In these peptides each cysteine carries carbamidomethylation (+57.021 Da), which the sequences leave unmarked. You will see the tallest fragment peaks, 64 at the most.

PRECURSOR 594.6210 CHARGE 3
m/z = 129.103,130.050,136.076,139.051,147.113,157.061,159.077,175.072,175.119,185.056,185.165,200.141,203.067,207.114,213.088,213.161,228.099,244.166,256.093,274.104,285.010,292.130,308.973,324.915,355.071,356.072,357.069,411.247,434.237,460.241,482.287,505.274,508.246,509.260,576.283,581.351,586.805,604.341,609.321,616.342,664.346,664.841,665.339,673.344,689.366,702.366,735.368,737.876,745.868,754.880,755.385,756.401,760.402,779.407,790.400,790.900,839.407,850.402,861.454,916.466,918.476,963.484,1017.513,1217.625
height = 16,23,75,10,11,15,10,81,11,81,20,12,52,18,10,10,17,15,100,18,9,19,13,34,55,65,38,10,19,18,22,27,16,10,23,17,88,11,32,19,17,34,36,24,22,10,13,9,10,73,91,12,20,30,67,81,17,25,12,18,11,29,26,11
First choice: DSAYQSITHYRPVSAS, 0.99
Molecular formula: C77H116N22O27; Calculated mass: 1780.8380 Da; Matched intensity: 56%; Backbone bonds with an ion: 9 of 15; Protein: Emerin (EMD, P50402); Protein positions: 158-173; Species: Homo sapiens; Neutral mass: 1780.841 Da; Residues the ladder does not order: D1-S2, S6-I7, P12-S16
Peak annotations: 136.076: immonium Y, 159.077: y2-H2O, 175.072: a2, 185.056: b2-H2O, 203.067: b2, 256.093: b3-H2O, 274.104: b3, 292.130: YQ internal, 460.241: y5, 509.260: y9^2, 609.321: y11^2, 616.342: y6, 664.346: y12-H2O^2, 664.841: y12-NH3^2, 665.339: y12-NH3^2+i, 673.344: y12^2, 745.868: y13-H2O^2, 754.880: y13^2, 755.385: y13^2+i, 779.407: y7, 790.400: y14^2, 790.900: y14^2+i, 916.466: y8, 1017.513: y9, 1217.625: y11

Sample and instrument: The sample originates from Homo sapiens. Fragmented using HCD.